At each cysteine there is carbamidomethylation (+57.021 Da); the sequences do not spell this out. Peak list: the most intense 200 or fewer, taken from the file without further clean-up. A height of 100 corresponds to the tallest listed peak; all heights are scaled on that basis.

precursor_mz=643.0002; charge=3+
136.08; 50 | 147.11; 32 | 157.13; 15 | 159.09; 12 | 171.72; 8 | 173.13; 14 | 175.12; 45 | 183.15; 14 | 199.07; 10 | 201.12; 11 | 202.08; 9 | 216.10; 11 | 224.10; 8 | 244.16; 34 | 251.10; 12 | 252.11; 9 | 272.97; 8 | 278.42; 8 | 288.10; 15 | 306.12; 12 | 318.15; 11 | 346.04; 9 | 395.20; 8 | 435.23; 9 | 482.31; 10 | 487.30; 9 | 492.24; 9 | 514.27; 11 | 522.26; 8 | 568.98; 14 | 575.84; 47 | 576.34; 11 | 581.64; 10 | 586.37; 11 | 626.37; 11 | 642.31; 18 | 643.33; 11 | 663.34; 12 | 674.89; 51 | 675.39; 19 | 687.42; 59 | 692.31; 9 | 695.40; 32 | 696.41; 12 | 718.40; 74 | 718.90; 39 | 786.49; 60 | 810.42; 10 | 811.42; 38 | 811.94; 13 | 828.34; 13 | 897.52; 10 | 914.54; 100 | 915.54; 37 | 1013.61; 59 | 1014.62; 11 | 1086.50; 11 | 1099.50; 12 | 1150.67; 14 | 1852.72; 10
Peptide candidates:
1) GTM(ox)WSPTHVQVTVLQAR (probable, 95%)
Calculated mass: 1925.9782 Da
Matched intensity: 58%
Backbone bonds with an ion: 11 of 16
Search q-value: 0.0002
Species: Mus musculus
Measured neutral mass: 1925.979 Da
Cleavage: one end was not made by the enzyme
Fragment matches: imm. W at 159.09 | internal VT-CO at 173.13 | y1 at 175.12 | internal VT at 201.12 | b3-H2O at 288.10 | internal PTHV at 435.23 | y4 at 487.30 | y10++ at 575.84 | y10++ isotope at 576.34 | y5 at 586.37 | y11++ at 626.37 | y12++ at 674.89 | y12++ isotope at 675.39 | y6 at 687.42 | y13++ at 718.40 | y13++ isotope at 718.90 | y7 at 786.49 | y8-NH3 at 897.52 | y8 at 914.54 | y8 isotope at 915.54 | y9 at 1013.61 | y9 isotope at 1014.62 | y10 at 1150.67

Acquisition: The biological material was derived from Mus musculus. Conditions of this sample: strain: Pkd1 flox/flox; Pax8rtTA; TetOCre; material: primary kidney cell culture; extract: anti-Anks3 immunoprecipitate, 75 kDa gel band. The digest was prepared with trypsin. Which instrument? Q Exactive Plus.